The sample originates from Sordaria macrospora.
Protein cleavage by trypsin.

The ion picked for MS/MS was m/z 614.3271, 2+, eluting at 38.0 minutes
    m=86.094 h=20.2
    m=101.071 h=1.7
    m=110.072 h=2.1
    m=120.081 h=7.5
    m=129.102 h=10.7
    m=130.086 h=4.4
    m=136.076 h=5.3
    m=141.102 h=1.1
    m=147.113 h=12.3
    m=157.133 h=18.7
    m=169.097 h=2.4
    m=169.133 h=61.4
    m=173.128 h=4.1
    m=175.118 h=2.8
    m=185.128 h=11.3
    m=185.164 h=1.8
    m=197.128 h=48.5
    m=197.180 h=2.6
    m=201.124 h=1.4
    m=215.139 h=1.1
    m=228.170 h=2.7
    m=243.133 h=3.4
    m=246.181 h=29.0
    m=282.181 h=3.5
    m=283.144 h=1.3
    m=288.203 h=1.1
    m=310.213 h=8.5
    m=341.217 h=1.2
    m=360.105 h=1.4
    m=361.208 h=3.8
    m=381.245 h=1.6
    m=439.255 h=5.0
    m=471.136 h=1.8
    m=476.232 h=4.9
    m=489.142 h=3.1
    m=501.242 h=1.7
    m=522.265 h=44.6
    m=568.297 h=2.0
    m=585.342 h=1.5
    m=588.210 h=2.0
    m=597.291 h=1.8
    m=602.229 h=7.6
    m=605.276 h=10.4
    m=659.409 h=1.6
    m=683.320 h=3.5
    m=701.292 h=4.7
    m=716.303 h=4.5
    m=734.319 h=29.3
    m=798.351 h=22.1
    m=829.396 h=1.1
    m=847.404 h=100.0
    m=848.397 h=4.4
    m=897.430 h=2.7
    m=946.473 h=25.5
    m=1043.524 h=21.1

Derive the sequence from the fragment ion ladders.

The precursor sits at m/z 614.3271 with charge 2+, so the neutral mass is 1226.640 Da.

y series | from C-terminus | start H2O + H+ (19.018):
y1 147.113: +128.095 = K
y2 246.181: +99.068 = V
y3 361.208: +115.027 = D
y4 476.232: +115.024 = D
y5 605.276: +129.044 = E
y6 734.319: +129.043 = E
y7 847.404: +113.085 = L/I
y8 946.473: +99.069 = V
y9 1043.524: +97.051 = P
Whole peptide (MH+) minus the last y ion: 184.12 = a gap (could be A + L/I, in either order)

Stepping through the b ions from the N-terminus, beginning from a proton (1.007):
b2 185.128: +184.121 = a gap (could be A + L/I, in either order)
b3 282.181: +97.053 = P
b4 381.245: +99.064 = V

From these steps alone: [gap 184.121]PVLEEDDVK. L = Leu or Ile.

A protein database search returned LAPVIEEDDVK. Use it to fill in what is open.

Gap 184.121 -> LA (184.121)
Its calculated mass is 1226.639 Da, and the precursor gives 1226.640.

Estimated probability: 0.99
Interpreted peaks: 147.113 (y1); 246.181 (y2); 361.208 (y3); 476.232 (y4); 605.276 (y5); 734.319 (y6); 847.404 (y7); 946.473 (y8); 1043.524 (y9); 522.265 (y9^2); 185.128 (b2); 282.181 (b3); 381.245 (b4); 129.102 (y1-H2O); 130.086 (y1-NH3); 228.170 (y2-H2O); 716.303 (y6-H2O); 829.396 (y7-H2O); 157.133 (a2); 141.102 (internal-AP-CO); 169.097 (internal-AP); 169.133 (internal-PV-CO); 197.128 (internal-PV); 215.139 (internal-IE-CO); 243.133 (internal-IE); 310.213 (internal-PVI); 360.105 (internal-EDD); 439.255 (internal-PVIE); 489.142 (internal-EEDD); 568.297 (internal-PVIEE); 683.320 (internal-PVIEED); 86.094 (L/I immonium)